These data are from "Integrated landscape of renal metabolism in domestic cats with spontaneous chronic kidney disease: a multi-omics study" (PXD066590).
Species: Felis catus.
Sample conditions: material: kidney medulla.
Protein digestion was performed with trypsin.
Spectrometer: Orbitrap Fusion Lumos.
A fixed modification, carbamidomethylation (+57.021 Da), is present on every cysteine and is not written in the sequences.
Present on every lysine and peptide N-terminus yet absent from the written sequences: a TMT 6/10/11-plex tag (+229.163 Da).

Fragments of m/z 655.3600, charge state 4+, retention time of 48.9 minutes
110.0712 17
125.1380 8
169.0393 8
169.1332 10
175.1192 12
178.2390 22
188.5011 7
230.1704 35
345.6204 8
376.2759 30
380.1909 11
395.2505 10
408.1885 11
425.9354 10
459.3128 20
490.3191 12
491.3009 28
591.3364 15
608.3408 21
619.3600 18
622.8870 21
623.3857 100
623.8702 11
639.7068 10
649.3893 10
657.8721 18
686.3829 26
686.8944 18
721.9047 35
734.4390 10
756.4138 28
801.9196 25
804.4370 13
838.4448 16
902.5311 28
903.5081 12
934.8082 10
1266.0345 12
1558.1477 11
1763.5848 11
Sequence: SKDPNSQVGACIVNAENK
Reliability: 0.99
Modified residues: only the fixed ones | Error: +0.3 ppm | Explained intensity: 35% | Bonds covered: 11 of 17 | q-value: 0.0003 | Protein: dCMP deaminase (DCTD, A0ABI7WZC6) | Position in protein: 345-362 | Observed mass: 2617.411 Da | Residues the ladder does not order: S1-D3, P4-Q7, N14-A15
Labelled peaks: {"230.1704": "cleaved tag", "376.2759": "y1", "395.2505": "b3++", "490.3191": "y2", "608.3408": "b7++", "619.3600": "y3", "657.8721": "b8++", "686.3829": "b9++", "721.9047": "b10++", "801.9196": "b11++", "804.4370": "y5", "903.5081": "y6"}